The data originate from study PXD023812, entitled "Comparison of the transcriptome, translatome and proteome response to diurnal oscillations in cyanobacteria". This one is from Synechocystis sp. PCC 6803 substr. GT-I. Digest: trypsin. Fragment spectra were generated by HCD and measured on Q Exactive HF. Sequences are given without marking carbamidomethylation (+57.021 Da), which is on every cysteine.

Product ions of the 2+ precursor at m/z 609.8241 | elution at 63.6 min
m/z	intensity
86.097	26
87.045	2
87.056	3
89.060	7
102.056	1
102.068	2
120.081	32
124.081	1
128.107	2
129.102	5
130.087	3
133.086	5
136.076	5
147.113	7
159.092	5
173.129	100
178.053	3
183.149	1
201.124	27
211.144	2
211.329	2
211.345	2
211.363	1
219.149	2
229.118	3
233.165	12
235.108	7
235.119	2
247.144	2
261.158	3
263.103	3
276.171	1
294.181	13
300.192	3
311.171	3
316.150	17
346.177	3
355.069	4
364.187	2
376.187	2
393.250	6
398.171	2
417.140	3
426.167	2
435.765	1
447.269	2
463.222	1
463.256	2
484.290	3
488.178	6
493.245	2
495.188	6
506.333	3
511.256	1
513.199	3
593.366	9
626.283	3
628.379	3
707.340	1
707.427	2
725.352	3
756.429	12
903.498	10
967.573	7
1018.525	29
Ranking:
1. SLDFYSLVFK - 99%
Formula: C60H87N11O16
Calculated mass: 1217.6332 Da
Error: +0.3 ppm
Bonds covered: 8 of 9
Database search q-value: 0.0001
Species: Synechocystis sp.
Identified fragments: 147.11 -> y1; 294.18 -> y2; 393.25 -> y3; 506.33 -> y4; 593.37 -> y5; 756.43 -> y6; 903.50 -> y7; 1018.53 -> y8; 201.12 -> b2; 316.15 -> b3; 463.22 -> b4; 626.28 -> b5; 129.10 -> y1-H2O; 130.09 -> y1-NH3; 276.17 -> y2-H2O; 173.13 -> a2; 219.15 -> internal-VF-CO; 229.12 -> internal-LD; 235.11 -> internal-DF-CO; 247.14 -> internal-VF; 263.10 -> internal-DF; 300.19 -> internal-SLV; 346.18 -> internal-YSL-H2O; 364.19 -> internal-YSL; 376.19 -> internal-LDF; 398.17 -> internal-FYS; 426.17 -> internal-DFY; 463.26 -> internal-YSLV; 511.26 -> internal-FYSL; 513.20 -> internal-DFYS; 86.10 -> immonium L/I; 120.08 -> immonium F; 136.08 -> immonium Y